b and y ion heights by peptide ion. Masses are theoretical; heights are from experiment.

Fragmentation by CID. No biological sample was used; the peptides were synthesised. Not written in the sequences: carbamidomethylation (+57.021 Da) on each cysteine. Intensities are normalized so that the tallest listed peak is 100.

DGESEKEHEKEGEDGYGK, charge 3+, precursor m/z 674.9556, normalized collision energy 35
BEGIN PEAKS
204.13   8 (y2)
302.10   9 (b3)
363.16   6 (y7^2+)
367.20   2 (y3)
388.16   1 (b7^2+)
389.13   4 (b4)
424.22   63 (y4)
456.69   21 (b8^2+)
491.73   25 (y9^2+)
521.21   23 (b9^2+)
539.25   12 (y5)
556.25   16 (y10^2+)
585.26   39 (b10^2+)
624.78   41 (y11^2+)
689.30   14 (y12^2+)
725.31   47 (y7)
742.81   28 (b13^2+)
753.35   45 (y13^2+)
775.31   16 (b7)
800.32   100 (b14^2+)
817.87   37 (y14^2+)
828.83   9 (b15^2+)
854.35   65 (y8)
861.38   90 (y15^2+)
910.37   24 (b16^2+)
912.37   28 (b8)
938.88   27 (b17^2+)
982.45   32 (y9)
1041.41   29 (b9)
1111.49   4 (y10)
1298.55   2 (b11)
END PEAKS

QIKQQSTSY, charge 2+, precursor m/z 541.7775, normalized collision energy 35
BEGIN PEAKS
182.08   54 (y1)
242.15   19 (b2)
249.66   2 (b4^2+)
269.11   100 (y2)
357.20   5 (b6^2+)
370.16   56 (y3)
370.24   56 (b3)
407.72   15 (b7^2+)
421.21   30 (y7^2+)
451.24   57 (b8^2+)
457.19   50 (y4)
477.75   4 (y8^2+)
498.30   12 (b4)
585.25   15 (y5)
626.36   22 (b5)
713.31   24 (y6)
713.39   24 (b6)
814.44   29 (b7)
841.41   64 (y7)
901.47   11 (b8)
954.49   1 (y8)
END PEAKS

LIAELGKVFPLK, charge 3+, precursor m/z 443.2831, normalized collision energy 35
BEGIN PEAKS
147.11   1 (y1)
227.18   11 (b2)
260.20   1 (y2)
298.21   1 (b3)
302.20   1 (y5^2+)
357.25   1 (y3)
363.23   1 (b7^2+)
366.24   1 (y6^2+)
394.76   1 (y7^2+)
412.77   1 (b8^2+)
427.26   1 (b4)
451.30   2 (y8^2+)
486.30   1 (b9^2+)
504.32   1 (y4)
515.82   2 (y9^2+)
534.83   1 (b10^2+)
540.34   1 (b5)
551.34   100 (y10^2+)
591.37   1 (b11^2+)
597.36   1 (b6)
603.39   1 (y5)
607.88   20 (y11^2+)
725.46   1 (b7)
731.48   1 (y6)
788.50   1 (y7)
824.52   1 (b8)
901.59   1 (y8)
971.59   1 (b9)
1068.65   1 (b10)
END PEAKS

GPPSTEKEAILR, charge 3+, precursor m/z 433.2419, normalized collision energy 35
BEGIN PEAKS
155.08   7 (b2)
175.12   2 (y1)
201.15   2 (y3^2+)
236.67   1 (y4^2+)
252.13   2 (b3)
288.20   4 (y2)
301.19   1 (y5^2+)
339.17   1 (b4)
349.18   1 (b7^2+)
365.23   2 (y6^2+)
401.29   8 (y3)
429.76   1 (y7^2+)
440.21   1 (b5)
449.22   2 (b9^2+)
472.32   4 (y4)
480.28   7 (y8^2+)
505.76   1 (b10^2+)
523.80   7 (y9^2+)
562.30   1 (b11^2+)
569.26   2 (b6)
572.32   100 (y10^2+)
601.37   3 (y5)
620.85   1 (y11^2+)
697.35   1 (b7)
729.46   1 (y6)
826.39   1 (b8)
858.50   1 (y7)
897.43   1 (b9)
959.55   1 (y8)
1010.52   1 (b10)
1046.58   1 (y9)
END PEAKS

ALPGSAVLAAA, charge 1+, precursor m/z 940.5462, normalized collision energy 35
BEGIN PEAKS
282.18   1 (b3)
339.20   1 (b4)
345.21   1 (y4)
426.23   1 (b5)
444.28   1 (y5)
497.27   2 (b6)
515.32   1 (y6)
596.34   16 (b7)
602.35   1 (y7)
659.37   1 (y8)
709.42   20 (b8)
756.43   34 (y9)
780.46   53 (b9)
851.50   100 (b10)
869.51   1 (y10)
END PEAKS

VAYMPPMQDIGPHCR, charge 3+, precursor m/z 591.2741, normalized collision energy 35
BEGIN PEAKS
171.11   1 (b2)
175.12   1 (y1)
236.61   1 (y3^2+)
285.13   1 (y4^2+)
313.65   1 (y5^2+)
334.18   11 (b3)
335.15   2 (y2)
370.19   2 (y6^2+)
465.22   10 (b4)
472.21   1 (y3)
491.73   1 (y8^2+)
557.25   1 (y9^2+)
562.27   1 (b5)
569.26   1 (y4)
605.78   3 (y10^2+)
626.28   1 (y5)
654.30   100 (y11^2+)
659.32   1 (b6)
719.82   17 (y12^2+)
739.37   1 (y6)
790.36   1 (b7)
799.35   1 (b14^2+)
801.35   54 (y13^2+)
836.87   6 (y14^2+)
854.39   1 (y7)
918.42   1 (b8)
982.45   1 (y8)
1033.45   1 (b9)
1146.53   1 (b10)
1203.55   1 (b11)
1210.55   1 (y10)
1307.60   1 (y11)
END PEAKS

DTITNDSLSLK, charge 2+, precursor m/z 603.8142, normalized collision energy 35
BEGIN PEAKS
217.08   6 (b2)
260.20   3 (y2)
330.17   7 (b3)
347.23   21 (y3)
431.21   14 (b4)
439.23   2 (y8^2+)
460.31   4 (y4)
495.78   45 (y9^2+)
545.26   2 (b5)
546.30   2 (y10^2+)
547.34   9 (y5)
660.28   4 (b6)
662.37   12 (y6)
747.32   2 (b7)
776.41   35 (y7)
860.40   10 (b8)
877.46   100 (y8)
947.43   3 (b9)
990.55   25 (y9)
1060.52   4 (b10)
END PEAKS

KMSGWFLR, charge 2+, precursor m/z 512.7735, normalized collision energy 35
BEGIN PEAKS
175.12   3 (y1)
260.14   7 (b2)
288.20   1 (y2)
311.18   1 (y4^2+)
347.17   2 (b3)
369.18   1 (b6^2+)
383.21   1 (y6^2+)
404.20   1 (b4)
425.72   1 (b7^2+)
435.27   7 (y3)
448.73   2 (y7^2+)
590.28   3 (b5)
621.35   5 (y4)
678.37   12 (y5)
737.34   2 (b6)
765.40   100 (y6)
850.43   7 (b7)
896.44   99 (y7)
END PEAKS

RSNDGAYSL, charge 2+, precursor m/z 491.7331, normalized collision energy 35
BEGIN PEAKS
219.13   52 (y2)
244.14   1 (b2)
265.62   1 (b5^2+)
301.14   1 (b6^2+)
358.18   2 (b3)
382.20   32 (y3)
426.19   73 (b8^2+)
453.23   1 (y4)
510.26   2 (y5)
530.23   1 (b5)
601.27   36 (b6)
625.28   1 (y6)
739.33   1 (y7)
764.33   100 (b7)
826.36   1 (y8)
851.36   41 (b8)
END PEAKS

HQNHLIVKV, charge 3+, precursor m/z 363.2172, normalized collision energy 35
BEGIN PEAKS
118.09   10 (y1)
133.57   1 (b2^2+)
173.13   1 (y3^2+)
246.18   27 (y2)
259.12   65 (b4^2+)
266.12   7 (b2)
286.21   19 (y5^2+)
315.66   83 (b5^2+)
345.25   48 (y3)
354.74   12 (y6^2+)
372.20   37 (b6^2+)
380.17   7 (b3)
411.76   5 (y7^2+)
421.74   33 (b7^2+)
458.33   100 (y4)
475.79   15 (y8^2+)
485.78   17 (b8^2+)
517.23   83 (b4)
571.42   24 (y5)
630.31   7 (b5)
708.48   1 (y6)
743.39   10 (b6)
822.52   1 (y7)
842.46   8 (b7)
END PEAKS